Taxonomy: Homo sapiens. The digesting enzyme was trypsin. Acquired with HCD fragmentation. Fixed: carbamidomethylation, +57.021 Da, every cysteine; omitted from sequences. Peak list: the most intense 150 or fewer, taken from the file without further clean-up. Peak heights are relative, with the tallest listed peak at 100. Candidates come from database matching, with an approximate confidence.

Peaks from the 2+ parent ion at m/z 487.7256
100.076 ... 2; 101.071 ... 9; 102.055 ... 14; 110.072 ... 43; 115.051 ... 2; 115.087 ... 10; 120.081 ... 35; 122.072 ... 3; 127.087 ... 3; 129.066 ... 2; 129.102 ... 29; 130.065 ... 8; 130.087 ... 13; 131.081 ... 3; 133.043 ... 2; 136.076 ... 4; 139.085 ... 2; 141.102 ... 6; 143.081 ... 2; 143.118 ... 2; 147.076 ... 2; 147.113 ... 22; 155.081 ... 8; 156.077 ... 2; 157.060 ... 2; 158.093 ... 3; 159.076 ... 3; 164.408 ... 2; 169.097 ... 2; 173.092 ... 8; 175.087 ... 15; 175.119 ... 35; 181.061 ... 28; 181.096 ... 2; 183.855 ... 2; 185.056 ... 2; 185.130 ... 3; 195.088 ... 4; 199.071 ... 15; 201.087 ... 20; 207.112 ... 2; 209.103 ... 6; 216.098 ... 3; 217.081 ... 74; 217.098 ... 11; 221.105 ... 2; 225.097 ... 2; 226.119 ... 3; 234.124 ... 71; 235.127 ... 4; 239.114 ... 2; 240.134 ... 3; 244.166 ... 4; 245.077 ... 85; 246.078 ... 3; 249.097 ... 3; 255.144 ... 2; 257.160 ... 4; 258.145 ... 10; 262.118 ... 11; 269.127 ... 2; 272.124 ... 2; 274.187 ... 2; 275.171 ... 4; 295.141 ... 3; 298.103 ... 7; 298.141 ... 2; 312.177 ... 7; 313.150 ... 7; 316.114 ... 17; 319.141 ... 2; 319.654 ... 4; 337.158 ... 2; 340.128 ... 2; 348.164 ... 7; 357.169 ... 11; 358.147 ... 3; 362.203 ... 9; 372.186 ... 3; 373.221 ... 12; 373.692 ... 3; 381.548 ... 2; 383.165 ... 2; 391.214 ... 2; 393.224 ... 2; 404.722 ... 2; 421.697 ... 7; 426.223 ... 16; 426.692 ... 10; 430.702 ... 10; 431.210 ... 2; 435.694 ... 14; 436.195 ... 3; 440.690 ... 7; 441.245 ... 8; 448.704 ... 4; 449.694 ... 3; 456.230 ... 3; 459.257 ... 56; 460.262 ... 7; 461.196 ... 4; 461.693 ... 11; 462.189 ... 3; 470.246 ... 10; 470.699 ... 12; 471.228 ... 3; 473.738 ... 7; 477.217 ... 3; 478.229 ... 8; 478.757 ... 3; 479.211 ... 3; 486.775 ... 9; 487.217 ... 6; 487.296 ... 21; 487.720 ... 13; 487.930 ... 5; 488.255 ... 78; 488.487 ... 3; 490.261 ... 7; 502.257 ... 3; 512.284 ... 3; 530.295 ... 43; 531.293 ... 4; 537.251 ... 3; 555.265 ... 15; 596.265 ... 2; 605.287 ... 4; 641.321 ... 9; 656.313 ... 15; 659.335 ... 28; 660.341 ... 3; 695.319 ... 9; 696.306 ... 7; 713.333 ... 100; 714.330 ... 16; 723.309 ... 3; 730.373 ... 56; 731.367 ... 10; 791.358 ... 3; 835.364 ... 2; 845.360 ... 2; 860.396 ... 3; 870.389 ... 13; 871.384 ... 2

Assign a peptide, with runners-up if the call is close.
{"DEAEAPSQK": "near certain, 99%"}

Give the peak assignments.
147.11: y1 +K, 275.17: y2 +Q, 362.20: y3 +S, 459.26: y4 +P, 530.30: y5 +A, 659.34: y6 +E, 730.37: y7 +A, 245.08: b2 +DE, 316.11: b3 +A, 129.10: y1-H2O, 130.09: y1-NH3, 257.16: y2-H2O, 258.15: y2-NH3, 441.25: y4-H2O, 512.28: y5-H2O, 641.32: y6-H2O, 421.70: y8-NH3^2+, 298.10: b3-H2O, 217.08: a2, 479.21: precursor-NH3^2+, 141.10: internal AP-CO, 169.10: internal AP, 173.09: internal EA-CO, 201.09: internal EA, 216.10: internal SQ, 272.12: internal AEA, 295.14: internal PSQ-H2O, 298.14: internal EAP, 313.15: internal PSQ, 101.07: immonium Q, 102.06: immonium E, 246.08: b2 M+1, 460.26: y4 M+1, 660.34: y6 M+1

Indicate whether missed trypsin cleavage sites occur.
No.